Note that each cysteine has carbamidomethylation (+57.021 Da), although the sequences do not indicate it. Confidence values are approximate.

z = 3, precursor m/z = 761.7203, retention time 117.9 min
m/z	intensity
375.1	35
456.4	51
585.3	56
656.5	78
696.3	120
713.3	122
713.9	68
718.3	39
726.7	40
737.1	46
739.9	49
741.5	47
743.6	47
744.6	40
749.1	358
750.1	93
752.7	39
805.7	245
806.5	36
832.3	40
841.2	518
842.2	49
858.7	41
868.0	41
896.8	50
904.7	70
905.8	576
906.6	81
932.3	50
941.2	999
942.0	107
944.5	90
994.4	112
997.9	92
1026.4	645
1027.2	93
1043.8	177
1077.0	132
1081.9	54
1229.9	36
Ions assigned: 656.5 -> y12^2+, 749.1 -> y14^2+ +AN, 805.7 -> y15^2+ +I, 905.8 -> y17^2+ +EA, 941.2 -> y18^2+ +A, 997.9 -> y19^2+ +L, 1026.4 -> y20^2+ +G, 1077.0 -> y21^2+ +T, 718.3 -> y21^3+, 696.3 -> y6-NH3, 739.9 -> y14-H2O^2+, 375.1 -> a4, 944.5 -> a10, 713.3 -> y6 or y13^2+, 841.2 -> y7 or y16^2+
Matches:
#1 MTGLAEAIANTVQAAQQHDSVK | 0.99
Mods: none
Chemical formula: C95H159N29O34S
Calculated monoisotopic mass: 2282.1325 Da
Error: +2.9 ppm
Explained intensity: 72%
Bond coverage: 8 of 21
Source protein: Phenol-soluble modulin beta 2 (NWMN_2620, A0A0H3KSC6)
Precursor neutral mass: 2282.139 Da

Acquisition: Organism: Staphylococcus aureus subsp. aureus str. Newman. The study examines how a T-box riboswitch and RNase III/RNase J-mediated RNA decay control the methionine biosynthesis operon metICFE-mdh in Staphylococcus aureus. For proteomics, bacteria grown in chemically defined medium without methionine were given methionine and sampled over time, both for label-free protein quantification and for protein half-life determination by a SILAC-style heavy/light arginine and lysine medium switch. Digestion: trypsin. Fragmented by CID. Fragments were measured at unit resolution, so match them within 0.5 m/z.